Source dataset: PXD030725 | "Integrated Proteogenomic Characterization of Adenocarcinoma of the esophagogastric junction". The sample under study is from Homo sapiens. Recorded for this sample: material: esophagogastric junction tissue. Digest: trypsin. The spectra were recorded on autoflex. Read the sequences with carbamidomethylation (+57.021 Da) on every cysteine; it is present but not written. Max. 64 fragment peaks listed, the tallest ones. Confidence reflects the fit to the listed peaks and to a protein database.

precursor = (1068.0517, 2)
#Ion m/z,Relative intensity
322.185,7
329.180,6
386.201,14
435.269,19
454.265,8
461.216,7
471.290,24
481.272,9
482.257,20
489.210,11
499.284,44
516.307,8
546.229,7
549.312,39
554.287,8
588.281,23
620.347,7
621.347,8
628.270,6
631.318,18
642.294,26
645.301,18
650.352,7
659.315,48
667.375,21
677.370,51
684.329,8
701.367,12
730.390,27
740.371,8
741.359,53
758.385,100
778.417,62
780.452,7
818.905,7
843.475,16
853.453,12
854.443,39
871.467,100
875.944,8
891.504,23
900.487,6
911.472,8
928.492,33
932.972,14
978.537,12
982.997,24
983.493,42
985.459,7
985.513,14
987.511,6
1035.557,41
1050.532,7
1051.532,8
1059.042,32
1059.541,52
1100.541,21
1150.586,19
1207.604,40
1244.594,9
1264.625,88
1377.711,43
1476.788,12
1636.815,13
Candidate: GITNLCVIGGDGSLTGANLFR - 50%; or GITNLCVIGGDGSLTGANIFR - 50%
Neutral mass: 2134.089 Da
Fragment annotation for the leading candidate: {"322.185": "y2", "329.180": "int(ITN)", "386.201": "b4", "435.269": "y3", "471.290": "a5", "481.272": "b5-H2O", "482.257": "b5-NH3", "489.210": "int(TNLC)", "499.284": "b5", "549.312": "y4", "620.347": "y5", "631.318": "a6", "642.294": "b6-NH3", "659.315": "b6", "677.370": "y6", "730.390": "y15-NH3(2+)", "740.371": "b7-H2O", "741.359": "b7-NH3", "758.385": "b7", "778.417": "y7", "818.905": "y16(2+)", "843.475": "a8", "853.453": "b8-H2O", "854.443": "b8-NH3", "871.467": "b8", "891.504": "y8", "911.472": "b9-NH3", "928.492": "b9", "978.537": "y9", "982.997": "y19(2+)", "983.493": "y19(2+) isotope", "985.513": "b10", "1035.557": "y10", "1059.042": "parent-H2O(2+)", "1059.541": "parent-NH3(2+)", "1100.541": "b11", "1150.586": "y11", "1207.604": "y12", "1244.594": "b13", "1264.625": "y13", "1377.711": "y14", "1476.788": "y15", "1636.815": "y16"}